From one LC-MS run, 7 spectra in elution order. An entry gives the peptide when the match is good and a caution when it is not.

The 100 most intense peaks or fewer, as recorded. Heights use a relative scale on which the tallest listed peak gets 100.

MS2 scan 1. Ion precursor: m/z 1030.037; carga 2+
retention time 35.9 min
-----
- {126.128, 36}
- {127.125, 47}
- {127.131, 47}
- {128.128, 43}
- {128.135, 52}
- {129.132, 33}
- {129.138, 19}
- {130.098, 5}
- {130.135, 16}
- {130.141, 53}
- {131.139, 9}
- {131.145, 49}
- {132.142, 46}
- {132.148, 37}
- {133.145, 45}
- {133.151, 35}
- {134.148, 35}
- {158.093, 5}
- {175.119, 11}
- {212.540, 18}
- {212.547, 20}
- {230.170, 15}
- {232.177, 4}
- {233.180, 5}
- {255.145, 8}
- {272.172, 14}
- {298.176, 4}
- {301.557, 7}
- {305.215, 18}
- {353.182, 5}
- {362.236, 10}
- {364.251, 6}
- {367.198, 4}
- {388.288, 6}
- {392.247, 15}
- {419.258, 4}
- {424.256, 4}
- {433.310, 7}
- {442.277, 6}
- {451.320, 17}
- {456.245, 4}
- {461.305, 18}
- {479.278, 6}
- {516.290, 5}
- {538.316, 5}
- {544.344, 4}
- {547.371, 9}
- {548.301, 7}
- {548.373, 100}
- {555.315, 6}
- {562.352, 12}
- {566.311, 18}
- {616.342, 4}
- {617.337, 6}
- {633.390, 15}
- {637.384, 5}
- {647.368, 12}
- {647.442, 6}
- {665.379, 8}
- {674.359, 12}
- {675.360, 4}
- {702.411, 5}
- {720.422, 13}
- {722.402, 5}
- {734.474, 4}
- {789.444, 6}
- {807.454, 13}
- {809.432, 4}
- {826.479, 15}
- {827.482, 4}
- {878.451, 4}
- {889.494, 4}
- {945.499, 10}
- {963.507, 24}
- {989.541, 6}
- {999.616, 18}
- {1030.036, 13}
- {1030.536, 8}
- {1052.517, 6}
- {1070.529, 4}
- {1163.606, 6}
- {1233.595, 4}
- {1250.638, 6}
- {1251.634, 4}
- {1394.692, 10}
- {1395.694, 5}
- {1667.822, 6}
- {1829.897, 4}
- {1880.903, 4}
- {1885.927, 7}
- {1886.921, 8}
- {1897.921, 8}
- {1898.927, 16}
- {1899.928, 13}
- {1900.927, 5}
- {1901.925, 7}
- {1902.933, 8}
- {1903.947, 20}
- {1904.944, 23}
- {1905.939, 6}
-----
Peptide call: [+304.2071]-SSSVGSSSSYPISSAVPR
Estimated confidence: very strong, 99%
Explained intensity: 61%
Backbone bonds with an ion: 13 of 17
Observed mass: 2058.059 Da
Peak annotations: 175.119 y1, 272.172 y2, 442.277 y4, 616.342 y6, 826.479 y8, 989.541 y9, 1163.606 y11, 1250.638 y12, 1394.692 y14, 1667.822 y17, 392.247 b1, 479.278 b2, 566.311 b3, 665.379 b4, 722.402 b5, 809.432 b6, 1070.529 b9, 1233.595 b10, 158.093 y1-NH3, 255.145 y2-NH3, 548.301 b3-H2O, 647.368 b4-H2O, 878.451 b7-H2O, 1052.517 b9-H2O, 364.251 a1, 538.316 a3, 637.384 a4, 1030.036 parent 2+, 298.176 PIS internal, 456.245 PISSA internal, 555.315 PISSAV internal, 305.215 tag ion, 126.128 tag reporter, 127.125 tag reporter, 127.131 tag reporter, 128.128 tag reporter, 128.135 tag reporter, 129.132 tag reporter, 129.138 tag reporter, 130.135 tag reporter, 130.141 tag reporter, 131.139 tag reporter, 131.145 tag reporter, 132.142 tag reporter, 132.148 tag reporter, 133.145 tag reporter, 133.151 tag reporter, 134.148 tag reporter, 827.482 y8 isotope, 1030.536 parent 2+ isotope, 1251.634 y12 isotope, 1395.694 y14 isotope

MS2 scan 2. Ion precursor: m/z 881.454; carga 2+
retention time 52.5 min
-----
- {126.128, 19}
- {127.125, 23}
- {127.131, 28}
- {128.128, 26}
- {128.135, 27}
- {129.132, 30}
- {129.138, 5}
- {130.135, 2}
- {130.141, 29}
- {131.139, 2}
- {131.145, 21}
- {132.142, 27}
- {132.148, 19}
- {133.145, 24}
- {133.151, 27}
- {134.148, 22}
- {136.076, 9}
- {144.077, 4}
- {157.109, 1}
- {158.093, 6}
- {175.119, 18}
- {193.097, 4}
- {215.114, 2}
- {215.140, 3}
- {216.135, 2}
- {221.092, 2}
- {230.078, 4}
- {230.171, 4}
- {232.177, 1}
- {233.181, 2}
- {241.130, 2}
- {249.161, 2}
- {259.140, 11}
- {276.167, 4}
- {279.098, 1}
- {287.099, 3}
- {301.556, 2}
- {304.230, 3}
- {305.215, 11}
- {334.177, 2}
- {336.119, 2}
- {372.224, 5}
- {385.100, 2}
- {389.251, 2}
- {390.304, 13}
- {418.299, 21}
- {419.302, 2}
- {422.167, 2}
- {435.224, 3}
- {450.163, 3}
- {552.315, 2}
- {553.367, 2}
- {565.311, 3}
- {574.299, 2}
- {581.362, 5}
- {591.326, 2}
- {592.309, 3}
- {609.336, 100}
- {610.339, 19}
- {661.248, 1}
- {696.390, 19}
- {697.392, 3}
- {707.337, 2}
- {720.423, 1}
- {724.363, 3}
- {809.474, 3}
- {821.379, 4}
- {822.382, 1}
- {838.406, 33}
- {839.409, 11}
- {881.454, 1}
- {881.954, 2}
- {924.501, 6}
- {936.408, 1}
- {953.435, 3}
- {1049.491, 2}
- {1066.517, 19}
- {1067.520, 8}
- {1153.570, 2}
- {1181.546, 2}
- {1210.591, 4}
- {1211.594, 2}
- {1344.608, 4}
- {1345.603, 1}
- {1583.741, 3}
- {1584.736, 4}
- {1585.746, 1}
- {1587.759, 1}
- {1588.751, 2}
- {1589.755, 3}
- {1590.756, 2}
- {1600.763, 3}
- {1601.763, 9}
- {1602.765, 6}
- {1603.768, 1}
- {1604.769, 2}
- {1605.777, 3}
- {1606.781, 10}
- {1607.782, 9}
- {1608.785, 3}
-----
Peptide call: [+304.2071]-LYDLDNDGYITR
Estimated confidence: very strong, 99%
Explained intensity: 88%
Backbone bonds with an ion: 11 of 11
Observed mass: 1760.893 Da
Peak annotations: 175.119 y1, 276.167 y2, 389.251 y3, 552.315 y4, 609.336 y5, 724.363 y6, 838.406 y7, 953.435 y8, 1066.517 y9, 1181.546 y10, 1344.608 y11, 418.299 b1, 581.362 b2, 696.390 b3, 809.474 b4, 924.501 b5, 1153.570 b7, 1210.591 b8, 157.109 y1-H2O, 158.093 y1-NH3, 259.140 y2-NH3, 372.224 y3-NH3, 591.326 y5-H2O, 592.309 y5-NH3, 707.337 y6-NH3, 821.379 y7-NH3, 936.408 y8-NH3, 1049.491 y9-NH3, 390.304 a1, 553.367 a2, 881.454 parent 2+, 193.097 GY-CO internal, 215.140 IT internal, 221.092 GY internal, 230.078 DN internal, 279.098 YD internal, 287.099 NDG internal, 334.177 GYI internal, 336.119 DGY internal, 435.224 GYIT internal, 450.163 NDGY internal, 136.076 imm Y, 305.215 tag ion, 126.128 tag reporter, 127.125 tag reporter, 127.131 tag reporter, 128.128 tag reporter, 128.135 tag reporter, 129.132 tag reporter, 129.138 tag reporter, 130.135 tag reporter, 130.141 tag reporter, 131.139 tag reporter, 131.145 tag reporter, 132.142 tag reporter, 132.148 tag reporter, 133.145 tag reporter, 133.151 tag reporter, 134.148 tag reporter, 419.302 b1 isotope, 610.339 y5 isotope, 697.392 b3 isotope, 822.382 y7-NH3 isotope, 839.409 y7 isotope, 881.954 parent 2+ isotope, 1067.520 y9 isotope, 1211.594 b8 isotope, 1345.603 y11 isotope

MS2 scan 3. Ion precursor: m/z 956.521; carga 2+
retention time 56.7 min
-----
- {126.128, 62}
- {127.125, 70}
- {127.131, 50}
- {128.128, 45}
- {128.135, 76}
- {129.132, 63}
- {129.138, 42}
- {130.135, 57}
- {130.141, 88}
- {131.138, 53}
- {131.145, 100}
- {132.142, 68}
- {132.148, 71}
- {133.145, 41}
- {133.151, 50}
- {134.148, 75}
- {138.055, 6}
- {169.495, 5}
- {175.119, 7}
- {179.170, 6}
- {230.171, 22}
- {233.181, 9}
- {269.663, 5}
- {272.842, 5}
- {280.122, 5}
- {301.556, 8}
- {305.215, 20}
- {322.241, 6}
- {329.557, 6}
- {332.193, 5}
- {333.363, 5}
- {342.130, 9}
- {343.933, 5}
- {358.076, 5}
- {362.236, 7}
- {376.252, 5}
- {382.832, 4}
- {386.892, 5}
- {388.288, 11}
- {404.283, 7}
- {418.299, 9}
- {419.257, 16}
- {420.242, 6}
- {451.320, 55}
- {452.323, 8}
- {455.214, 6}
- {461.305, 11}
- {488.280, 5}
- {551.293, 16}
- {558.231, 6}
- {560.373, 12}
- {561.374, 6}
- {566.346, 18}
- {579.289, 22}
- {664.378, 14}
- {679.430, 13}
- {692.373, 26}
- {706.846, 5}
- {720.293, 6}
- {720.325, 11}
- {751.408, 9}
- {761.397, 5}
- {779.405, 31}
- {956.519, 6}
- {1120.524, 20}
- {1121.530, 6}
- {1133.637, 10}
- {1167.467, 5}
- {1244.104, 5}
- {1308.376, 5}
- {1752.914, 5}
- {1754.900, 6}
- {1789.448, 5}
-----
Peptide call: [+304.2071]-NC[+57.0215]LSPEDIIDK[+304.2071]
Estimated confidence: very strong, 99%
Explained intensity: 84%
Backbone bonds with an ion: 8 of 10
Observed mass: 1911.027 Da
Peak annotations: 451.320 y1, 566.346 y2, 679.430 y3, 1133.637 y7, 419.257 b1, 579.289 b2, 692.373 b3, 779.405 b4, 1120.524 b7, 761.397 b4-H2O, 551.293 a2, 664.378 a3, 751.408 a4, 956.519 parent 2+, 342.130 PED internal, 455.214 PEDI internal, 305.215 tag ion, 126.128 tag reporter, 127.125 tag reporter, 127.131 tag reporter, 128.128 tag reporter, 128.135 tag reporter, 129.132 tag reporter, 129.138 tag reporter, 130.135 tag reporter, 130.141 tag reporter, 131.138 tag reporter, 131.145 tag reporter, 132.142 tag reporter, 132.148 tag reporter, 133.145 tag reporter, 133.151 tag reporter, 134.148 tag reporter, 452.323 y1 isotope, 1121.530 b7 isotope

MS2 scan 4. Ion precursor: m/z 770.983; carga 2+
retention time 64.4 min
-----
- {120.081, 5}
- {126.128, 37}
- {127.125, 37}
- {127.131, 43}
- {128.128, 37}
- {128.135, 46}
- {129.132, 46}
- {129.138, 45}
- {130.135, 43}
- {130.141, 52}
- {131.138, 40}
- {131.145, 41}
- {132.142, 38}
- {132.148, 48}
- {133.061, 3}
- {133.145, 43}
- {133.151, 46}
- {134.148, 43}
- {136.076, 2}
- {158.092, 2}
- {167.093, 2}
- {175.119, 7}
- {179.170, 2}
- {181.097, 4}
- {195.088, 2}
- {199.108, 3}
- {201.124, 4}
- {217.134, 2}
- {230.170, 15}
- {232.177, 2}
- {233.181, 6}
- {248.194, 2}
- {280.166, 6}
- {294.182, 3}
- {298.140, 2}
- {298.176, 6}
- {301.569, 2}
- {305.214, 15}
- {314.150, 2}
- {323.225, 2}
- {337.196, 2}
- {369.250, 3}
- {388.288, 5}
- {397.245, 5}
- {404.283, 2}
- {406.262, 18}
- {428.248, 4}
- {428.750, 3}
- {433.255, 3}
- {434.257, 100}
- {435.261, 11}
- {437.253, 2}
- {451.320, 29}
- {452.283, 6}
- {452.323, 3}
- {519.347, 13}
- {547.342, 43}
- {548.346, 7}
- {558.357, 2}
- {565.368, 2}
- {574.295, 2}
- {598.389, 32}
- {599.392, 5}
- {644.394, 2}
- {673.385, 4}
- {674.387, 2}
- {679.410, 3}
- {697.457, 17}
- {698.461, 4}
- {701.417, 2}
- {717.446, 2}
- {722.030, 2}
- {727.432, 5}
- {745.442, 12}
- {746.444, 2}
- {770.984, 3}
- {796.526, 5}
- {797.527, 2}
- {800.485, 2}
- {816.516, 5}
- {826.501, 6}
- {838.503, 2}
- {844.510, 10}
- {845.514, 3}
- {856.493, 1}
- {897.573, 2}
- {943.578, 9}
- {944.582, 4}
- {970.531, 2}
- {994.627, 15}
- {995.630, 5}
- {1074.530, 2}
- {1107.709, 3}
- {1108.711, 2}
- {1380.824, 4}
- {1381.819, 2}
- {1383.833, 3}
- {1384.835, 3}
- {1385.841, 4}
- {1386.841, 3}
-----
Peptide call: [+304.2071]-ELPTVVFK[+304.2071]
Estimated confidence: very strong, 99%
Explained intensity: 89%
Backbone bonds with an ion: 7 of 7
Observed mass: 1539.951 Da
Peak annotations: 451.320 y1, 598.389 y2, 697.457 y3, 796.526 y4, 897.573 y5, 994.627 y6, 1107.709 y7, 434.257 b1, 547.342 b2, 644.394 b3, 745.442 b4, 844.510 b5, 943.578 b6, 727.432 b4-H2O, 826.501 b5-H2O, 406.262 a1, 519.347 a2, 717.446 a4, 816.516 a5, 770.984 parent 2+, 181.097 PT-H2O internal, 199.108 PT internal, 201.124 TV internal, 280.166 PTV-H2O internal, 298.176 PTV internal, 397.245 PTVV internal, 120.081 imm F, 305.214 tag ion, 126.128 tag reporter, 127.125 tag reporter, 127.131 tag reporter, 128.128 tag reporter, 128.135 tag reporter, 129.132 tag reporter, 129.138 tag reporter, 130.135 tag reporter, 130.141 tag reporter, 131.138 tag reporter, 131.145 tag reporter, 132.142 tag reporter, 132.148 tag reporter, 133.145 tag reporter, 133.151 tag reporter, 134.148 tag reporter, 435.261 b1 isotope, 452.323 y1 isotope, 548.346 b2 isotope, 599.392 y2 isotope, 698.461 y3 isotope, 746.444 b4 isotope, 797.527 y4 isotope, 845.514 b5 isotope, 944.582 b6 isotope, 995.630 y6 isotope, 1108.711 y7 isotope

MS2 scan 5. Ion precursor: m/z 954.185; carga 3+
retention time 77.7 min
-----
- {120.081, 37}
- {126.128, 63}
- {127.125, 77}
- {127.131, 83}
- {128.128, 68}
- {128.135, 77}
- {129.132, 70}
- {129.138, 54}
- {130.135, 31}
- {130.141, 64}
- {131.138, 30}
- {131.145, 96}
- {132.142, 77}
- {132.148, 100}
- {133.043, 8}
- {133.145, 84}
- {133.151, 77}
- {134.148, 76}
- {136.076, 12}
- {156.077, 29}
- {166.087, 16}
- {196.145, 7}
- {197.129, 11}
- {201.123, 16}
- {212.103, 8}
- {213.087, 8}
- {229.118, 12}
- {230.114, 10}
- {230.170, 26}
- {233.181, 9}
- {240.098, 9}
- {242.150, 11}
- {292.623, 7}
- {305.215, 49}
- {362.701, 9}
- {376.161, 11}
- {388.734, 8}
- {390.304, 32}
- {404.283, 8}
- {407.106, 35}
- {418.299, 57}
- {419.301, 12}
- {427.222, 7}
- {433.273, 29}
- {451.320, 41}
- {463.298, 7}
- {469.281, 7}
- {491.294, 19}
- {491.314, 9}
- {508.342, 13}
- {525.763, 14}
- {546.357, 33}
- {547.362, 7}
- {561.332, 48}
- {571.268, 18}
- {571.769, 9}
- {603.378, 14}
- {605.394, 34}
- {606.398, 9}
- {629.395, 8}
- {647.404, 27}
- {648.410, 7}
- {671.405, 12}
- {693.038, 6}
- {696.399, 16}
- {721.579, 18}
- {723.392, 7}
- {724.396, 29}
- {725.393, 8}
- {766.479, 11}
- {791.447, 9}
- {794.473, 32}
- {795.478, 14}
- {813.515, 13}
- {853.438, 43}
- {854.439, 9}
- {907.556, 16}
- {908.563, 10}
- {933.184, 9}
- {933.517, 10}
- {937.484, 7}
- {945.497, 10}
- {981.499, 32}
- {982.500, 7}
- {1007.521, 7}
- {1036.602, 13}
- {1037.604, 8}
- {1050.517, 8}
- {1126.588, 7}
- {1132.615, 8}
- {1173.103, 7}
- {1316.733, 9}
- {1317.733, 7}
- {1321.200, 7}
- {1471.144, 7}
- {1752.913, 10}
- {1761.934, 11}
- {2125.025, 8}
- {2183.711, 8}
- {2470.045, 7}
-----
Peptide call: [+304.2071]-LQTFLETQSQALTEVDM[+15.9949]PGK[+304.2071]
Estimated confidence: strong, 90%
Explained intensity: 69%
Backbone bonds with an ion: 9 of 19
Observed mass: 2859.533 Da
Peak annotations: 451.320 y1, 508.342 y2, 605.394 y3, 418.299 b1, 546.357 b2, 647.404 b3, 794.473 b4, 907.556 b5, 1036.602 b6, 491.314 y2-NH3, 1132.615 y8-CH4SO, 1316.733 y10-CH4SO, 853.438 y13-H2O 2+, 629.395 b3-H2O, 390.304 a1, 766.479 a4, 120.081 imm F, 305.215 tag ion, 126.128 tag reporter, 127.125 tag reporter, 127.131 tag reporter, 128.128 tag reporter, 128.135 tag reporter, 129.132 tag reporter, 129.138 tag reporter, 130.135 tag reporter, 130.141 tag reporter, 131.138 tag reporter, 131.145 tag reporter, 132.142 tag reporter, 132.148 tag reporter, 133.145 tag reporter, 133.151 tag reporter, 134.148 tag reporter, 419.301 b1 isotope, 547.362 b2 isotope, 606.398 y3 isotope, 648.410 b3 isotope, 795.478 b4 isotope, 908.563 b5 isotope, 1037.604 b6 isotope, 1317.733 y10-CH4SO isotope

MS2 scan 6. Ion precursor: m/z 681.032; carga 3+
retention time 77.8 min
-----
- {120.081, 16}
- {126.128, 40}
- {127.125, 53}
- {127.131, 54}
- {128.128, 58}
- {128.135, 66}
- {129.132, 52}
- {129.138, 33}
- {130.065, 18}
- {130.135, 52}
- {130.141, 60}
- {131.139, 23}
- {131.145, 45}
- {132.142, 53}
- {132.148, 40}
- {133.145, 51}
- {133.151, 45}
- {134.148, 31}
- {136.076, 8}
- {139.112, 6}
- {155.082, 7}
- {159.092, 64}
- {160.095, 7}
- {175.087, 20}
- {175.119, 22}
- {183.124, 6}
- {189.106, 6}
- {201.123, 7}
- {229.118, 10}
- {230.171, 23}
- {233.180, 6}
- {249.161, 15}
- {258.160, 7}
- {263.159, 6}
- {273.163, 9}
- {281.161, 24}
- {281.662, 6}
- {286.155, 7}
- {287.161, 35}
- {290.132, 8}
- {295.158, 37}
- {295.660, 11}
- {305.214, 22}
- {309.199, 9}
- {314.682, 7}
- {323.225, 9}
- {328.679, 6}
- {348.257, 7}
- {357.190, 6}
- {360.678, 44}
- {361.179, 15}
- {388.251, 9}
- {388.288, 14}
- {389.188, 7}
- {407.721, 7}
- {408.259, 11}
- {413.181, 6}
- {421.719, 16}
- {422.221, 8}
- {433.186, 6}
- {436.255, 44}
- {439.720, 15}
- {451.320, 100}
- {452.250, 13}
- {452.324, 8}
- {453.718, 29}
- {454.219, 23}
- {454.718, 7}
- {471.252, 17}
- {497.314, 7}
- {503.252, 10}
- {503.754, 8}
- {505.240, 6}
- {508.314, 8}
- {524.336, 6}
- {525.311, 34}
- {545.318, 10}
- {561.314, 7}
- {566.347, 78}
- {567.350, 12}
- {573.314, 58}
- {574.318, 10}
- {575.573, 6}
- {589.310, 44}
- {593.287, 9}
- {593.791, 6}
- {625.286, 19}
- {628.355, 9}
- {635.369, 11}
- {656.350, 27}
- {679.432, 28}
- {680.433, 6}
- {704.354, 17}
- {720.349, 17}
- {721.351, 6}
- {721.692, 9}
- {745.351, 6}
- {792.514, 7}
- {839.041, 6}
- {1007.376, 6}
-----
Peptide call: [+304.2071]-MHM[+15.9949]WVEDLLDK[+304.2071]
Estimated confidence: moderate, 70%
Could also be: [+304.2071]-M[+15.9949]HMWVEDLLDK[+304.2071], very weak, 25%
Observed mass: 2040.074 Da
Peak annotations, assuming the first: 451.320 y1, 566.347 y2, 679.432 y3, 792.514 y4, 436.255 b1, 573.314 b2, 287.161 b2 2+, 720.349 b3, 360.678 b3 2+, 453.718 b4 2+, 503.252 b5 2+, 625.286 b7 2+, 388.251 y4-NH3 2+, 656.350 b3-CH4SO, 408.259 a1, 545.318 a2, 201.123 VE-CO internal, 229.118 VE internal, 258.160 WV-CO internal, 286.155 WV internal, 159.092 imm W, 305.214 tag ion, 126.128 tag reporter, 127.125 tag reporter, 127.131 tag reporter, 128.128 tag reporter, 128.135 tag reporter, 129.132 tag reporter, 129.138 tag reporter, 130.135 tag reporter, 130.141 tag reporter, 131.139 tag reporter, 131.145 tag reporter, 132.142 tag reporter, 132.148 tag reporter, 133.145 tag reporter, 133.151 tag reporter, 134.148 tag reporter, 160.095 imm W isotope, 361.179 b3 2+ isotope, 452.324 y1 isotope, 454.219 b4 2+ isotope, 454.718 b4 2+ 2nd isotope, 503.754 b5 2+ isotope, 567.350 y2 isotope, 574.318 b2 isotope, 680.433 y3 isotope, 721.351 b3 isotope

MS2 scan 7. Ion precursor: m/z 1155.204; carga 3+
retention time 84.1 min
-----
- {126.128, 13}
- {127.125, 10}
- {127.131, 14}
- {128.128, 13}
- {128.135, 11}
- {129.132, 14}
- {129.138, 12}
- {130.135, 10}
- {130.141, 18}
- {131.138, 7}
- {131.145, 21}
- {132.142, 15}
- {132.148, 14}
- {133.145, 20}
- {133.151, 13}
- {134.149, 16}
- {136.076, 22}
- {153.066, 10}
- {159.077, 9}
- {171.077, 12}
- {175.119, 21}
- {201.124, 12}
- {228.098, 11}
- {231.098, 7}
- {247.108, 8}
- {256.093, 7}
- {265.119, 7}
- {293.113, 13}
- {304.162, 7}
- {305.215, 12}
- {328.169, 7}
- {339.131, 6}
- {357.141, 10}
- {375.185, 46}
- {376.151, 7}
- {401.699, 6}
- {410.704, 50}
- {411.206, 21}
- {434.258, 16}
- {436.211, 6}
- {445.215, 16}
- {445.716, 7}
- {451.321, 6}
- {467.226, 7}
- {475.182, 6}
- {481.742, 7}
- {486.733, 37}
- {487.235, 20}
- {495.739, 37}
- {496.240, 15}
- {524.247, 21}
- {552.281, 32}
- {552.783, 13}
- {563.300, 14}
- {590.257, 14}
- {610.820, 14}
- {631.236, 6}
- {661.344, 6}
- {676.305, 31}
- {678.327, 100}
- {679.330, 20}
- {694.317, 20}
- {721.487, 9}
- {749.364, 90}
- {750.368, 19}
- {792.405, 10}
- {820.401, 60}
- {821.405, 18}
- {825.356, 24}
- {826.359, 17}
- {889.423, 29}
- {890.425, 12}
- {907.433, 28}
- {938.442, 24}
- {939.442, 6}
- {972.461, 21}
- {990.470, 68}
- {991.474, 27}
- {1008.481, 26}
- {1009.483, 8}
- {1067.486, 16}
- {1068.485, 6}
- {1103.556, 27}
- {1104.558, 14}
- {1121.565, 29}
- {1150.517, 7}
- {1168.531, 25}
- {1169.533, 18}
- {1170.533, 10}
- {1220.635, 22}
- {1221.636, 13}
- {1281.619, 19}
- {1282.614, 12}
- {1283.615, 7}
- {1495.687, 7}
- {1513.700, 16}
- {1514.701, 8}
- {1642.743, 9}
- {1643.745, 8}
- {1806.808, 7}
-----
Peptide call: [+304.2071]-EEDAASTLVTGSEYETMLTEIM[+15.9949]SMGYER
Estimated confidence: weak, 40%
Could also be: [+304.2071]-EEDAASTLVTGSEYETM[+15.9949]LTEIMSMGYER, very weak, 35%; [+304.2071]-EEDAASTLVTGSEYETMLTEIMSM[+15.9949]GYER, very weak, 20%
Observed mass: 3462.590 Da
Peak annotations, assuming the first: 175.119 y1, 304.162 y2, 467.226 y3, 524.247 y4, 434.258 b1, 563.300 b2, 678.327 b3, 749.364 b4, 820.401 b5, 907.433 b6, 1008.481 b7, 1121.565 b8, 1220.635 b9, 825.356 y7-CH4SO, 938.442 y8-CH4SO, 1067.486 y9-CH4SO, 1168.531 y10-CH4SO, 1281.619 y11-CH4SO, 1513.700 y13-CH4SO, 1642.743 y14-CH4SO, 889.423 b6-H2O, 990.470 b7-H2O, 1103.556 b8-H2O, 792.405 a5, 159.077 AS internal, 201.124 VT internal, 231.098 ET internal, 265.119 EY-CO internal, 293.113 EY internal, 136.076 imm Y, 305.215 tag ion, 126.128 tag reporter, 127.125 tag reporter, 127.131 tag reporter, 128.128 tag reporter, 128.135 tag reporter, 129.132 tag reporter, 129.138 tag reporter, 130.135 tag reporter, 130.141 tag reporter, 131.138 tag reporter, 131.145 tag reporter, 132.142 tag reporter, 132.148 tag reporter, 133.145 tag reporter, 133.151 tag reporter, 134.149 tag reporter, 679.330 b3 isotope, 750.368 b4 isotope, 821.405 b5 isotope, 826.359 y7-CH4SO isotope, 890.425 b6-H2O isotope, 939.442 y8-CH4SO isotope, 991.474 b7-H2O isotope, 1009.483 b7 isotope, 1068.485 y9-CH4SO isotope, 1104.558 b8-H2O isotope, 1169.533 y10-CH4SO isotope, 1170.533 y10-CH4SO 2nd isotope, 1221.636 b9 isotope, 1282.614 y11-CH4SO isotope, 1283.615 y11-CH4SO 2nd isotope, 1514.701 y13-CH4SO isotope, 1643.745 y14-CH4SO isotope

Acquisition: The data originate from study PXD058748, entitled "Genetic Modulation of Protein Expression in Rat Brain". Sample organism: Rattus norvegicus. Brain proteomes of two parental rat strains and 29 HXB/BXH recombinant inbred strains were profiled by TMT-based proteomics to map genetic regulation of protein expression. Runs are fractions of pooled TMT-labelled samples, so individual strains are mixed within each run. Experimental condition: material: whole brain. The proteins underwent trypsin digestion. Tandem mass spectra were obtained on Orbitrap Fusion by means of HCD fragmentation.